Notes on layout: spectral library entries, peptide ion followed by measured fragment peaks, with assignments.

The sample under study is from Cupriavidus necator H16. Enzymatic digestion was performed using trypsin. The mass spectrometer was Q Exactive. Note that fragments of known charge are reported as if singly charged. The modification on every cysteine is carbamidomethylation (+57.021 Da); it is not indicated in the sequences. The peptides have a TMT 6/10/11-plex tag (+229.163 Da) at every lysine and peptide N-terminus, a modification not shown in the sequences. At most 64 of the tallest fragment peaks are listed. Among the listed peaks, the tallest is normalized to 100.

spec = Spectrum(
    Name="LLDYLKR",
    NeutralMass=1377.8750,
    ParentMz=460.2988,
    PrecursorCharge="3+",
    peaks=[
    (110.072,1.8),
    (112.088,5.1,"imm(R-NH3)"),
    (116.072,3.1),
    (120.082,3.9),
    (134.077,1.9),
    (136.077,28.6,"imm(Y)"),
    (158.093,4.7,"y1-NH3"),
    (160.145,2.5),
    (161.142,2.3),
    (173.150,4.1),
    (175.120,30.7,"y1"),
    (186.154,3.7),
    (188.140,1.9),
    (189.136,1.5),
    (230.172,43.2,"intact tag"),
    (249.161,3.8),
    (313.245,1.6),
    (315.261,6.6,"a1"),
    (323.236,1.7,"y3^2+"),
    (330.272,1.3),
    (343.256,16.6,"b1"),
    (376.277,6.6),
    (386.262,3.1),
    (428.345,1.4,"a2"),
    (456.340,9.2,"b2"),
    (471.352,1.4,"internal LK"),
    (472.347,3.3),
    (473.333,1.4),
    (473.366,1.5),
    (499.346,1.3),
    (499.383,1.6),
    (515.353,12.1,"y2-NH3"),
    (571.367,57.0,"b3"),
    (585.430,1.8),
    (588.892,3.3),
    (628.436,5.0,"y3-NH3"),
    (634.414,2.0,"internal YLK"),
    (636.383,2.8),
    (644.400,1.9),
    (653.411,6.3),
    (654.408,7.7),
    (706.435,1.9,"a4"),
    (734.431,10.6,"b4"),
    (774.472,1.7),
    (791.501,4.8,"y4-NH3"),
    (808.528,85.6,"y4"),
    (847.517,3.5,"b5"),
    (864.544,2.6),
    (906.525,1.6,"y5-NH3"),
    (923.557,3.7,"y5"),
    (995.604,1.5),
    (1019.610,1.4,"y6-NH3"),
    (1036.639,8.5,"y6"),
    (1049.646,1.5),
    (1051.622,3.9),
    (1068.654,8.9),
    (1070.646,6.7),
    (1149.723,8.2),
    (1204.777,6.8,"b6"),
    (1206.743,12.3),
    (1223.768,76.8),
    (1252.764,3.0),
    (1282.788,2.1),
    (1378.888,100.0,"p")
]
)
Assignment confidence: very strong

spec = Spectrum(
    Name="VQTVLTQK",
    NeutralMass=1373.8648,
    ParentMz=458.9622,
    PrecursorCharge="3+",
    peaks=[
    (101.072,10.9,"imm(Q)"),
    (110.072,7.1),
    (119.083,7.2),
    (120.082,3.4),
    (143.119,7.2),
    (157.126,3.7),
    (167.083,3.8),
    (173.151,5.3),
    (175.120,9.2),
    (185.093,3.2),
    (186.154,3.6),
    (187.145,5.0,"internal LT-CO"),
    (195.078,4.8),
    (215.140,5.2,"internal LT"),
    (215.156,7.3),
    (229.154,7.1),
    (230.115,4.7,"internal QT"),
    (230.172,70.3,"intact tag"),
    (243.667,8.1),
    (244.159,8.1,"y2-NH3^2+"),
    (248.161,3.3),
    (301.246,15.0,"a1"),
    (329.241,45.7,"b1"),
    (343.257,3.3),
    (346.267,8.1),
    (368.888,4.7),
    (376.278,89.0,"y1"),
    (377.242,4.6),
    (385.259,4.4),
    (429.305,3.6,"a2"),
    (433.300,22.0),
    (442.325,12.3),
    (457.300,48.1,"b2"),
    (476.310,9.3),
    (487.309,23.8,"y2-NH3"),
    (504.337,47.7,"y2"),
    (512.341,10.4),
    (514.321,13.9),
    (525.362,8.1),
    (527.306,13.5),
    (530.352,23.9,"a3"),
    (534.347,29.2),
    (540.337,57.4,"b3-H2O"),
    (543.373,8.1),
    (558.347,100.0,"b3"),
    (585.395,3.3),
    (588.361,3.3,"y3-NH3"),
    (589.395,5.9),
    (605.385,57.5,"y3"),
    (611.412,6.6),
    (613.390,6.0),
    (615.368,8.1),
    (629.421,16.9,"a4"),
    (639.405,15.7,"b4-H2O"),
    (657.416,50.0,"b4"),
    (671.432,7.5),
    (700.456,11.7,"y4-H2O"),
    (718.468,19.0,"y4"),
    (728.453,19.2),
    (770.500,12.4,"b5"),
    (916.667,10.2),
    (1029.733,4.9),
    (1372.891,10.9),
    (1372.985,6.5)
]
)
Assignment confidence: very strong

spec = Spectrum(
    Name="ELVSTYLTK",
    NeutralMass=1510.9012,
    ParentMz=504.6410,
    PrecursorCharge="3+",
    peaks=[
    (101.072,2.9),
    (102.056,3.5,"imm(E)"),
    (110.072,6.8),
    (112.088,2.2),
    (119.050,5.4),
    (120.082,15.5),
    (125.072,2.5),
    (136.077,100.0,"imm(Y)"),
    (141.103,2.1),
    (143.119,3.8),
    (158.093,3.1),
    (159.093,4.0),
    (167.094,2.9),
    (169.098,3.1),
    (173.151,5.1),
    (175.120,12.0),
    (183.089,2.4),
    (186.154,2.6),
    (230.172,33.9,"intact tag"),
    (237.125,5.6),
    (248.182,2.0),
    (249.161,5.5),
    (274.105,6.6),
    (288.137,2.4),
    (315.261,2.1),
    (326.184,3.8),
    (331.220,4.2,"a1"),
    (343.212,7.3),
    (343.256,4.2),
    (358.230,2.8),
    (359.215,17.0,"b1"),
    (376.278,44.0,"y1"),
    (430.287,2.0),
    (433.299,4.8),
    (437.167,2.2),
    (444.303,5.5,"a2"),
    (447.314,2.4),
    (456.296,3.8),
    (472.299,33.8,"b2"),
    (477.325,65.2,"y2"),
    (487.310,5.5),
    (489.361,4.1),
    (515.323,3.0),
    (525.337,5.6),
    (543.372,4.4,"a3"),
    (553.332,11.6),
    (571.366,22.5,"b3"),
    (572.398,4.9,"y3-H2O"),
    (590.409,24.7,"y3"),
    (614.392,3.6),
    (619.359,6.7),
    (640.388,19.1,"b4-H2O"),
    (658.400,17.2,"b4"),
    (715.419,4.6),
    (723.426,7.3),
    (731.450,7.1,"a5"),
    (735.462,2.6,"y4-H2O"),
    (741.436,27.4,"b5-H2O"),
    (753.471,3.9,"y4"),
    (759.447,18.6,"b5"),
    (858.495,4.0),
    (894.515,3.6,"a6"),
    (904.500,4.8,"b6-H2O"),
    (922.511,5.0,"b6")
]
)
Assignment confidence: very strong

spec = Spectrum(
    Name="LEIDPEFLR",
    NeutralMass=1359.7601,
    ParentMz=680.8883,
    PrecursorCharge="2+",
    peaks=[
    (101.072,1.6),
    (102.056,2.4,"imm(E)"),
    (110.072,2.7),
    (112.088,1.7,"imm(R-NH3)"),
    (120.082,12.9,"imm(F)"),
    (136.076,1.6),
    (158.093,2.6,"y1-NH3"),
    (173.150,3.0),
    (175.120,18.8,"y1"),
    (186.154,1.9),
    (201.088,1.4),
    (227.104,3.7,"internal PE"),
    (230.171,18.9,"intact tag"),
    (233.166,1.8),
    (271.177,3.7,"y2-NH3"),
    (288.204,1.5,"y2"),
    (315.261,4.9,"a1"),
    (343.256,8.1,"b1"),
    (350.217,2.4),
    (374.173,3.3,"internal PEF"),
    (376.277,7.2),
    (385.736,3.0),
    (418.247,2.5,"y3-NH3"),
    (433.299,6.1),
    (435.273,9.6,"y3"),
    (444.304,1.7,"a2"),
    (450.256,2.0),
    (472.298,10.1,"b2"),
    (491.304,3.3),
    (580.367,3.9),
    (585.382,4.4,"b3"),
    (586.341,4.1),
    (590.371,2.0),
    (628.424,2.4),
    (644.340,3.8,"y5-NH3"),
    (661.368,100.0,"y5"),
    (667.399,3.7),
    (699.423,4.2),
    (700.409,80.8,"b4"),
    (705.398,3.1),
    (770.461,3.1),
    (797.358,1.5),
    (875.507,1.5),
    (889.478,2.4,"y7"),
    (898.508,1.5,"a6"),
    (899.504,5.7),
    (926.505,11.1,"b6"),
    (1018.523,4.5,"y8"),
    (1045.579,1.5,"a7"),
    (1073.575,4.1,"b7"),
    (1107.661,1.8),
    (1131.606,2.3),
    (1186.659,2.2,"b8"),
    (1188.625,1.5),
    (1206.651,19.1),
    (1207.803,6.2),
    (1236.699,1.8),
    (1319.882,2.3),
    (1342.758,1.6),
    (1464.812,5.7),
    (1535.851,10.8),
    (1564.012,1.6),
    (1634.918,9.1),
    (1733.987,2.9)
]
)
Assignment confidence: very strong

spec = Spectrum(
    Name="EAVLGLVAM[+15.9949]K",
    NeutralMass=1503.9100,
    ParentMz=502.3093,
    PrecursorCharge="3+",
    peaks=[
    (102.056,3.3,"imm(E)"),
    (110.072,11.9),
    (112.088,1.8),
    (120.082,15.8),
    (133.087,2.7),
    (136.077,4.2),
    (138.056,6.1),
    (143.119,7.6,"internal AV-CO"),
    (158.093,2.1),
    (159.093,2.4),
    (171.114,5.9,"internal AV"),
    (173.151,5.7),
    (175.120,8.9),
    (185.167,1.8),
    (199.182,2.1),
    (216.146,2.1),
    (230.162,8.9),
    (230.172,37.6,"intact tag"),
    (244.159,1.9),
    (273.214,2.8),
    (287.126,2.1),
    (301.210,2.4),
    (315.262,2.7),
    (331.221,3.7,"a1"),
    (342.132,1.9),
    (343.256,4.9),
    (359.215,8.1,"b1"),
    (370.887,1.8),
    (376.278,53.5,"y1"),
    (386.262,2.6),
    (400.279,2.0),
    (402.257,4.0,"a2"),
    (414.294,3.3),
    (430.252,25.0,"b2"),
    (433.299,2.5),
    (444.304,1.8),
    (447.317,2.4),
    (459.315,22.9,"y2-CH4SO"),
    (473.332,1.9),
    (485.331,2.0),
    (489.362,3.7),
    (490.322,3.5),
    (523.314,19.4,"y2"),
    (523.348,3.2),
    (527.379,4.6),
    (529.321,36.2,"b3"),
    (530.354,59.7,"y3-CH4SO"),
    (590.409,1.8),
    (594.351,32.5,"y3"),
    (603.406,2.0),
    (614.411,3.7,"a4"),
    (629.422,10.4,"y4-CH4SO"),
    (642.406,21.0,"b4"),
    (693.421,2.5,"y4"),
    (698.425,1.8),
    (699.427,100.0,"b5"),
    (784.517,10.3,"a6"),
    (812.512,31.2,"b6"),
    (956.581,4.2),
    (1001.532,4.5),
    (1194.611,2.1),
    (1243.663,2.3),
    (1348.732,7.4),
    (1503.856,5.5)
]
)
Assignment confidence: very strong